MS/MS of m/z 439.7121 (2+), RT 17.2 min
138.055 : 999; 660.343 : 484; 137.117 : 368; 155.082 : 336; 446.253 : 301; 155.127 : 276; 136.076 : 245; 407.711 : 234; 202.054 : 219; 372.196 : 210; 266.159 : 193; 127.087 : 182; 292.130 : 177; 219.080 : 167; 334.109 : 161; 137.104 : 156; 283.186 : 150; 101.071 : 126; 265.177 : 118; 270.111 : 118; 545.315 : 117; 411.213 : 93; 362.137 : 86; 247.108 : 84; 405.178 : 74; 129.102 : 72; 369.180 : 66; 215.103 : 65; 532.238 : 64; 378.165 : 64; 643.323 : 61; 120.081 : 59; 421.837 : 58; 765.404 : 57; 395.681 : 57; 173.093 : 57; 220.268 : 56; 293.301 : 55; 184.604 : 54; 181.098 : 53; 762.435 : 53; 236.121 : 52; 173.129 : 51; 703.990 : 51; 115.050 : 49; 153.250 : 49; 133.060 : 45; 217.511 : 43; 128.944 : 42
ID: AM(ox)DVYQK(+8), 99%
Calculated mass: 877.4095 Da
Matched intensity: 54%
Backbone bonds with an ion: 5 of 6
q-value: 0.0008
Source protein: Stress-induced-phosphoprotein 1 (STIP1, P31948)
Residues: 447-453
Residues whose order the peaks leave open: A1-M2
Marked peaks: 155.127 y1, 283.186 y2, 446.253 y3, 545.315 y4, 660.343 y5, 219.080 b2, 334.109 b3, 137.117 y1-H2O, 265.177 y2-H2O, 266.159 y2-NH3, 643.323 y5-NH3, 395.681 y6-NH3²⁺, 155.082 b2-CH4SO, 270.111 b3-CH4SO, 369.180 b4-CH4SO, 532.238 b5-CH4SO, 407.711 precursor-CH4SO²⁺, 362.137 int. M(ox)DV, 378.165 int. DVY, 101.071 imm Q, 136.076 imm Y

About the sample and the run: This one is from Homo sapiens. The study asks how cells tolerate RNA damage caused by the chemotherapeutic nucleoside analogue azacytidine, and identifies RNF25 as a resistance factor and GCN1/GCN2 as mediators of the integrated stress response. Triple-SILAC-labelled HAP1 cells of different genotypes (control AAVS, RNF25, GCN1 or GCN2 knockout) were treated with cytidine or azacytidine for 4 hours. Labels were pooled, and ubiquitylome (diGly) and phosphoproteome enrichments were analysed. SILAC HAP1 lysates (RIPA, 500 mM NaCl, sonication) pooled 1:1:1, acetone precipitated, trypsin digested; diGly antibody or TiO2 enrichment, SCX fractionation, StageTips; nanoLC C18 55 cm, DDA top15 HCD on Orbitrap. Conditions of this sample: strain: HAP1; material: cells; dose: 5 µM; time: 4 hours; extract: diGly (ubiquitin remnant) peptide enrichment. Proteins were cut into peptides with trypsin. These are HCD spectra acquired on Q Exactive Plus.